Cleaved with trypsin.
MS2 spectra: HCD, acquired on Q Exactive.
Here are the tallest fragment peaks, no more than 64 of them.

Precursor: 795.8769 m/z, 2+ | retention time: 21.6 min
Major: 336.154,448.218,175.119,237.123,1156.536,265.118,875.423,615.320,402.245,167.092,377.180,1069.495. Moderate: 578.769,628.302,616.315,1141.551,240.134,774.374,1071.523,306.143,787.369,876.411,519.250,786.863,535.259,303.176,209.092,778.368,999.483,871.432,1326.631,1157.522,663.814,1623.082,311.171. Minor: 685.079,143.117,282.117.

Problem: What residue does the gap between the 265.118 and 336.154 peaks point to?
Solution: Between the peaks lies a gap of 71.036, matching alanine (A), for which the residue mass is 71.037.

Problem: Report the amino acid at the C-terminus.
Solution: The residue is arginine (R).

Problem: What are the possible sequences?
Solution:
#1 TYAVSH(+57.02)TQEDLNR	0.90

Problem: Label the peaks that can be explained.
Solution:
175.12 y1
237.12 a2
265.12 b2
282.12 int(SH(+57.02))
336.15 b3
402.25 y3
535.26 y8++
578.77 y9++
628.30 y10++
663.81 y11++
774.37 y6
786.86 prec-H2O++
787.37 prec-NH3++
875.42 y7
1069.50 y8
1156.54 y9
1326.63 y11

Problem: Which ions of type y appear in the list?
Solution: y1, y3, y6, y7, y8, y9, y10 and y11.

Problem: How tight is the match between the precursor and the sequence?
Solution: The expected m/z is 795.8790, making the error -2.6 ppm.

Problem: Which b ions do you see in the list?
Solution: b2 and b3.

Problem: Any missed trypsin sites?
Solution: No.